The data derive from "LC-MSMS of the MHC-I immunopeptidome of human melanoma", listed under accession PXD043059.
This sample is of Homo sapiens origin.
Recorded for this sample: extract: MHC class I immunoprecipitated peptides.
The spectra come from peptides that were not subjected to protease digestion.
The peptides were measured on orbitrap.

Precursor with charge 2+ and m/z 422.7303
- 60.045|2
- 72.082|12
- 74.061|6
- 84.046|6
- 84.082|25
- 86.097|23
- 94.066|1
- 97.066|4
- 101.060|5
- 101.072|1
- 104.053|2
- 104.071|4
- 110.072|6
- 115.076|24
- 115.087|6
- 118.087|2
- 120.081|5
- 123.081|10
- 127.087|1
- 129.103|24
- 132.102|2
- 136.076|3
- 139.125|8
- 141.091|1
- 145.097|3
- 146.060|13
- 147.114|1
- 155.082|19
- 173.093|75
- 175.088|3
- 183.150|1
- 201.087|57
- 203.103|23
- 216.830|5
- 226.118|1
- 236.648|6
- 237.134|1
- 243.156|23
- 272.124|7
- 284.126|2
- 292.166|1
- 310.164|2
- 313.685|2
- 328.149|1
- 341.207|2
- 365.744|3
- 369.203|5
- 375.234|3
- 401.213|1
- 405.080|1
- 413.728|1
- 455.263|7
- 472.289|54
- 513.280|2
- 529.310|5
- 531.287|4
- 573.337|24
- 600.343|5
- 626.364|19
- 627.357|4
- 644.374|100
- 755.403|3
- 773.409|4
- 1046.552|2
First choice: AEATPRSI
P(correct): 0.99
Modifications: none | Calculated monoisotopic mass: 843.4450 Da | Precursor mass error: +1.2 ppm | Share of listed intensity explained: 59% | Precursor neutral mass: 843.446 Da | Residues the ladder does not order: R6-S7
Assigned peaks:
* 60.045 = Imm-S
* 74.061 = Imm-T
* 84.046 = Imm-E-H2O
* 86.097 = Imm-L/I
* 132.102 = y1+
* 173.093 = a2+
* 201.087 = b2+
* 236.648 = y4++
* 272.124 = b3+
* 313.685 = y6-H2O++
* 375.234 = y3+
* 413.728 = prec-H2O++
* 455.263 = y4-NH3+
* 472.289 = y4+
* 573.337 = y5+
* 626.364 = y6-H2O+
* 644.374 = y6+
* 755.403 = y7-H2O+
* 773.409 = y7+